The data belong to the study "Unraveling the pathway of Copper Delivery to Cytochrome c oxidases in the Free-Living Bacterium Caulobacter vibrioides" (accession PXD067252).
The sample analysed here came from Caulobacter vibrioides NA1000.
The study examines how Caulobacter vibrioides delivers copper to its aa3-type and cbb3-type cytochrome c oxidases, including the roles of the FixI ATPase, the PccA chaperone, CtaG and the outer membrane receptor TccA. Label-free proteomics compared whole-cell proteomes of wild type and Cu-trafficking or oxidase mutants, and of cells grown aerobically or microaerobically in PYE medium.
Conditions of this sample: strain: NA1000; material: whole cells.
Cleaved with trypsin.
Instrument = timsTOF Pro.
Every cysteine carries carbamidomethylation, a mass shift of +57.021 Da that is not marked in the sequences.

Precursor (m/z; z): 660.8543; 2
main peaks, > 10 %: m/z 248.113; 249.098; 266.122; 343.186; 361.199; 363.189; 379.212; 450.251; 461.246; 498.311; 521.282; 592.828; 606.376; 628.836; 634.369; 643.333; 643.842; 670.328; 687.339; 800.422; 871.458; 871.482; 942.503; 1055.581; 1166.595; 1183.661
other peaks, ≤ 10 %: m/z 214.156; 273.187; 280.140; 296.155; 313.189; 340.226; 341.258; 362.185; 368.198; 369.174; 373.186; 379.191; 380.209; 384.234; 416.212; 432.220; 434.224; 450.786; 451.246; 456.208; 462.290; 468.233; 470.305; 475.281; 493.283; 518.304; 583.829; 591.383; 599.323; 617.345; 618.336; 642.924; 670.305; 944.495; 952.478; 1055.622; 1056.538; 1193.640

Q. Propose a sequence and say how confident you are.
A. HQLAALPEAASGR
Est. probability: 99%
Competing matches: n/a

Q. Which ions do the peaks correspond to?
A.
248.11 b2-H2O
249.10 b2-NH3
266.12 b2
313.19 internal QLA
361.20 b3-H2O
362.19 b3-NH3
369.17 internal PEAA
373.19 y4-NH3
379.21 b3
450.25 b4
456.21 internal PEAAS
461.25 y5
521.28 b5
617.35 b6-NH3
634.37 b6
670.31 y7-NH3
687.34 y7
800.42 y8
871.46 y9
942.50 y10
1055.58 y11
1166.60 y12-NH3
1183.66 y12

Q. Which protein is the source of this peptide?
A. AAA ATPase domain protein (CCNA_00580, A0A0H3C522), residues 853 to 865.